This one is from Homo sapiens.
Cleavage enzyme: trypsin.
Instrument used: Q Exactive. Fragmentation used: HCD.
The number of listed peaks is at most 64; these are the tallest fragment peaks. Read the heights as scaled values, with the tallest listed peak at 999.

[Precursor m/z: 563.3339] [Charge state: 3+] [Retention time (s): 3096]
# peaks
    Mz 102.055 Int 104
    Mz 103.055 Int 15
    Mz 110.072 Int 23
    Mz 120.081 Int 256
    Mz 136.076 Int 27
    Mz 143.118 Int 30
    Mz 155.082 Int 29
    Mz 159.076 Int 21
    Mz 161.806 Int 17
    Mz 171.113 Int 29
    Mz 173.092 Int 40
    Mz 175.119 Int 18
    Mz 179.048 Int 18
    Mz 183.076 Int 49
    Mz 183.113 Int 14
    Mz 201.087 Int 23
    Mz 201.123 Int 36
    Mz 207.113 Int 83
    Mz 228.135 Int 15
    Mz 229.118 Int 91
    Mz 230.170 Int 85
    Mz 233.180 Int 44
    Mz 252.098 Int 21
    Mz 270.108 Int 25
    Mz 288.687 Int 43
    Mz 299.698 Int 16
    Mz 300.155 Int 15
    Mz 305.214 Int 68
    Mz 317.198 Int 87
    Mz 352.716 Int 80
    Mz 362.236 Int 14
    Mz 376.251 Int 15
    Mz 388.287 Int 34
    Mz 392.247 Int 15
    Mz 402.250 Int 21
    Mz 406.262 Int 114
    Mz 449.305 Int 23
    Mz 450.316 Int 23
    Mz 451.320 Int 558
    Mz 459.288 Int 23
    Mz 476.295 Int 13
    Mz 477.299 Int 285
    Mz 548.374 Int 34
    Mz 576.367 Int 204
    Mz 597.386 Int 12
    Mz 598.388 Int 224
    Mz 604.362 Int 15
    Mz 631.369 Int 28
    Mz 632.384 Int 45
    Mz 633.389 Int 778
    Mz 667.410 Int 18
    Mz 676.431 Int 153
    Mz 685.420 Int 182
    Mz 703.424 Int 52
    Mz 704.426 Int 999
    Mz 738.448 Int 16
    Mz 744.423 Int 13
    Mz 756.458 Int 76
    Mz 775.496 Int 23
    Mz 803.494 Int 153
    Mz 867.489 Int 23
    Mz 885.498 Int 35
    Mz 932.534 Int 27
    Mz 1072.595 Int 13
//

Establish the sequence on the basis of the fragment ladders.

With m/z 563.3339 and charge 3+, the precursor has a neutral mass of 1686.980 Da.

Beginning at water plus a proton (19.018), read the y ions from the C-terminus:
y1 451.320: +432.302 = K(+304.21)
y2 598.388: +147.068 = F
y3 685.420: +87.032 = S
y4 756.458: +71.038 = A
y5 885.498: +129.040 = E
Mass difference, last y ion to MH+: 802.49 = an unresolved gap

b series (read from the N-terminus; start 1.007, a proton):
b1 406.262: +405.255 = T with the terminal +304.21
b2 477.299: +71.037 = A
b3 576.367: +99.068 = V
b4 633.389: +57.022 = G
b5 704.426: +71.037 = A
b6 803.494: +99.068 = V
b7 932.534: +129.040 = E

The peptide that matches is (tmtpro)-TAVGAVEASFK(tmtpro), with a calculated mass of 1686.980 Da.

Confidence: 99%
Identified fragments:
102.055 → imm. E
120.081 → imm. F
143.118 → int(AV-CO)
159.076 → int(AS)
171.113 → int(AV)
173.092 → int(EA-CO)
183.076 → int(EA-H2O)
201.087 → int(EA)
201.123 → int(VE-CO)
228.135 → int(AVG)
229.118 → int(VE)
299.698 → y2^2
300.155 → int(AVE)
305.214 → cleaved tag
406.262 → b1
449.305 → a2
451.320 → y1
459.288 → b2-H2O
477.299 → b2
548.374 → a3
576.367 → b3
598.388 → y2
633.389 → b4
667.410 → y3-H2O
676.431 → a5
685.420 → y3
704.426 → b5
738.448 → y4-H2O
756.458 → y4
775.496 → a6
803.494 → b6
867.489 → y5-H2O
885.498 → y5
932.534 → b7
1072.595 → b9-H2O